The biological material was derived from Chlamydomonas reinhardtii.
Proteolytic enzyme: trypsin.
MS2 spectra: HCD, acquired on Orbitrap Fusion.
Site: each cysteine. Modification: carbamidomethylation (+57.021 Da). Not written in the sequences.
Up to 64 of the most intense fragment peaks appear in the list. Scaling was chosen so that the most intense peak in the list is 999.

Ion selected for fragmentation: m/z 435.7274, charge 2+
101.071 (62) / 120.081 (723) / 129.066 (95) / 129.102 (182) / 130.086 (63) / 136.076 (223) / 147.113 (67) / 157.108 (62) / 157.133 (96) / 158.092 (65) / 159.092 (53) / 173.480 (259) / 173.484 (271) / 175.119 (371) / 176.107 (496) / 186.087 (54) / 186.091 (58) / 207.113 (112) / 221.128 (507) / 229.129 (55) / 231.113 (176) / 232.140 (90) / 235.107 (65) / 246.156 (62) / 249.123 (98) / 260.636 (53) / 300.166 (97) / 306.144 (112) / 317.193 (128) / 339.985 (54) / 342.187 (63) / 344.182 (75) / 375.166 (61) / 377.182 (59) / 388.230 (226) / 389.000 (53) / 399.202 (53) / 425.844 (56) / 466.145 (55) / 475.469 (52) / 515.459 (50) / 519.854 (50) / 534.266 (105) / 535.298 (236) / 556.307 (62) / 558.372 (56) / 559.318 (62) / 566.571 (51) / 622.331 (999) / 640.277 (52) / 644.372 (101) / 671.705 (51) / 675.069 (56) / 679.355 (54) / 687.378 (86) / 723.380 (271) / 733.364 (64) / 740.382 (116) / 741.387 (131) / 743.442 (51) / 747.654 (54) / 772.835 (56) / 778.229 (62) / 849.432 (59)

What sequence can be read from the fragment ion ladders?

The precursor's neutral mass is 869.440 Da, given m/z 435.7274 and charge 2+.

Reading the y ions from the C-terminus, with water plus a proton (19.018) as the start:
y1 175.119: +156.101 = R
y2 246.156: +71.037 = A
y3 317.193: +71.037 = A
y4 388.230: +71.037 = A
y5 535.298: +147.068 = F
y6 622.331: +87.033 = S
y7 723.380: +101.049 = T
What is left from the last y ion to MH+: 147.07 = F

So the match is FTSFAAAR, and its mass works out to 869.440 Da.

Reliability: 99%
Labelled peaks: y6 at 622.331; immonium F at 120.081; a2 at 221.128; y1 at 175.119; y7 at 723.380; y5 at 535.298; y4 at 388.230; b2-18 at 231.113; y3 at 317.193; internal SF-28 at 207.113; internal SFA at 306.144; b2 at 249.123; y3-17 at 300.166; internal SF at 235.107; y1-17 at 158.092; y2 at 246.156; y1-18 at 157.108; internal SFAA at 377.182; y2-17 at 229.129